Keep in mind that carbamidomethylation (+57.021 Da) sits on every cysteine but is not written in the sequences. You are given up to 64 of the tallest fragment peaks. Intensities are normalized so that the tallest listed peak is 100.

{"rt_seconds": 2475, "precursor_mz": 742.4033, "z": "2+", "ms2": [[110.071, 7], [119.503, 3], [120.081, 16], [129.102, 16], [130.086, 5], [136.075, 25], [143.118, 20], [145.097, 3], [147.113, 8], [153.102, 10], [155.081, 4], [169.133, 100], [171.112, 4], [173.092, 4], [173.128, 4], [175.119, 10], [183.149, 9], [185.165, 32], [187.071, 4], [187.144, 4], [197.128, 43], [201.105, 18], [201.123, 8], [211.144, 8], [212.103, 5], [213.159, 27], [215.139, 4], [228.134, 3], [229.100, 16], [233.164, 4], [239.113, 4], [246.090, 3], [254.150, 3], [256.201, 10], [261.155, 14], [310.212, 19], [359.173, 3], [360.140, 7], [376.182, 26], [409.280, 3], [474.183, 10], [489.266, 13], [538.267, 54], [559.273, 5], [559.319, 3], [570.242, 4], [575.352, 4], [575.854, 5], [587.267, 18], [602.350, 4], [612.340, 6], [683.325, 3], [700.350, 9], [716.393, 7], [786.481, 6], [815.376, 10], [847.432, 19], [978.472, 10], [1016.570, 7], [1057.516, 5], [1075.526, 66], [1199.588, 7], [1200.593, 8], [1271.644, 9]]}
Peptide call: VLPVPMMNIIN[Deamidated]GGK
Posterior probability: 50%
Also possible: VLPVPMMNILN[Deamidated]GGK 50%
The I/L forms fit the peaks equally well.
Assignments, taking the likeliest candidate: 129.102 is y1-H2O | 130.086 is y1-NH3 | 147.113 is y1 | 185.165 is a2 | 213.159 is b2 | 261.155 is y3 | 310.212 is b3 | 359.173 is MNI internal | 360.140 is PMM internal | 376.182 is y4 | 409.280 is b4 | 474.183 is PMMN internal | 489.266 is y5 | 538.267 is y10^2 | 587.267 is PMMNI internal | 602.350 is y6 | 700.350 is PMMNII internal | 716.393 is y7 | 847.432 is y8 | 978.472 is y9 | 1075.526 is y10 | 1271.644 is y12

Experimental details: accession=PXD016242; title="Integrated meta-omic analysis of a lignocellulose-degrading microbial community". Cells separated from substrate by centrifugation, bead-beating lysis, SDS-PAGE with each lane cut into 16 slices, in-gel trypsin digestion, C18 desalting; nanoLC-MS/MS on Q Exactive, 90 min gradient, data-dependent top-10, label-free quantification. Experimental condition: organism: SEM1b microbial consortium (Ruminiclostridium thermocellum, Coprothermobacter proteolyticus, Methanothermobacter thermautotrophicus and others); material: cells from culture; medium: spruce cellulose medium; time: 18 h. The protein sample was treated with trypsin for digestion. Note that the data were acquired on Q Exactive with HCD fragmentation.